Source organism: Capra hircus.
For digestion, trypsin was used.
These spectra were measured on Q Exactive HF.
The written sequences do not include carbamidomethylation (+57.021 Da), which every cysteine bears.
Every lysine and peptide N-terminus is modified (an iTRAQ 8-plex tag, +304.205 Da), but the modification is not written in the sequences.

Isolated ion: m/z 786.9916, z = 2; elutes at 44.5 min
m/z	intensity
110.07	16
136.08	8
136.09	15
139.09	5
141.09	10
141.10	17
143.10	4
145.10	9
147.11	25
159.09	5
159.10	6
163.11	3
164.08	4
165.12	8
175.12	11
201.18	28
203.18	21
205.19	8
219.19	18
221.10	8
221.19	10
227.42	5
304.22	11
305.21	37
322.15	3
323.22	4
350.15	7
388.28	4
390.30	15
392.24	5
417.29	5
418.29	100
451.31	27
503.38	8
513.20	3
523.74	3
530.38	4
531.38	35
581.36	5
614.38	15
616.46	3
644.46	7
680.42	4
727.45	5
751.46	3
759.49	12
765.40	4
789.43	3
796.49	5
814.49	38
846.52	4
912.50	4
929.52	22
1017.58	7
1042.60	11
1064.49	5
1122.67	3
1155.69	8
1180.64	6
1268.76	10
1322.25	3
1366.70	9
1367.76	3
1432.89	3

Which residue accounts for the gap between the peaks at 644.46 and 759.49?
The spacing of 115.03 matches aspartate (D), whose residue mass is 115.03.

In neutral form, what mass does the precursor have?
(m/z − 1.00728) × 2 = 1571.969 Da.

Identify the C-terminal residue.
K = lysine.

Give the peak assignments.
y(1) = 451.31; y(2) = 614.38; y(3) = 727.45; y(4) = 814.49; y(5) = 929.52; y(6) = 1042.60; y(7) = 1155.69; b(1) = 418.29; b(2) = 531.38; b(3) = 644.46; b(4) = 759.49; b(5) = 846.52; b(7) = 1122.67; y(4)-18 = 796.49; y(5)-17 = 912.50; a(1) = 390.30; a(2) = 503.38; a(3) = 616.46; immonium Y = 136.08; whole tag = 305.21

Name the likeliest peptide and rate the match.
ILIDSIYK 99%

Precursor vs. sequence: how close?
The calculated m/z comes out at 786.9947, for an error of -3.9 ppm.

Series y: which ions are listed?
y1, y2, y3, y4, y5, y6 and y7.